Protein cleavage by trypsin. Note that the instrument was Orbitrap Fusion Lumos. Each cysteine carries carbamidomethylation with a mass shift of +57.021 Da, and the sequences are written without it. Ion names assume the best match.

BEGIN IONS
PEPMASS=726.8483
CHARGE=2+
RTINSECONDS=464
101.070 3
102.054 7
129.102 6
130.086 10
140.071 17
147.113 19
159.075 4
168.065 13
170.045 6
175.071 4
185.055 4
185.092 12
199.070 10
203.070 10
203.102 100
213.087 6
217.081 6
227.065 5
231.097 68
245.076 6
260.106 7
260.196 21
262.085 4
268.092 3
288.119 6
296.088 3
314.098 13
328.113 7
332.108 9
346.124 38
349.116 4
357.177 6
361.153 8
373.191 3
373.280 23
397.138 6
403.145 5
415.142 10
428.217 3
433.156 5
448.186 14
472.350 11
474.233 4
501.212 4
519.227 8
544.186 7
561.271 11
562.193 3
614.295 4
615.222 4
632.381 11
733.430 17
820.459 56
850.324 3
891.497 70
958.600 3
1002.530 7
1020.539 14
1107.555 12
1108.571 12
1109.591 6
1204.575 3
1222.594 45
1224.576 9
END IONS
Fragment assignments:
147.113,y1 +K
260.196,y2 +I
373.280,y3 +I
472.350,y4 +V
632.381,y5 +C
733.430,y6 +T
820.459,y7 +S
891.497,y8 +A
1020.539,y9 +E
1222.594,y11 +DS
231.097,b2 +TE
346.124,b3 +D
433.156,b4 +S
562.193,b5 +E
129.102,y1-H2O
130.086,y1-NH3
1002.530,y9-H2O
213.087,b2-H2O
328.113,b3-H2O
415.142,b4-H2O
544.186,b5-H2O
615.222,b6-H2O
203.102,a2
159.075,int. AS
199.070,int. SE-H2O
217.081,int. SE
227.065,int. ED-H2O
245.076,int. ED
260.106,int. CV
262.085,int. TC
288.119,int. SEA
314.098,int. EDS-H2O
332.108,int. EDS
349.116,int. STC
361.153,int. TCV
373.191,int. CVI
403.145,int. DSEA
448.186,int. STCV
102.054,imm E
Candidate peptides:
* TEDSEASTCVIIK | very strong, 99%
PTMs: only the fixed ones | Molecular formula: C59H101N15O25S | Theoretical neutral mass: 1451.6814 Da | Error: +0.5 ppm | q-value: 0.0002 | Order not fixed by the main ion series: T1-E2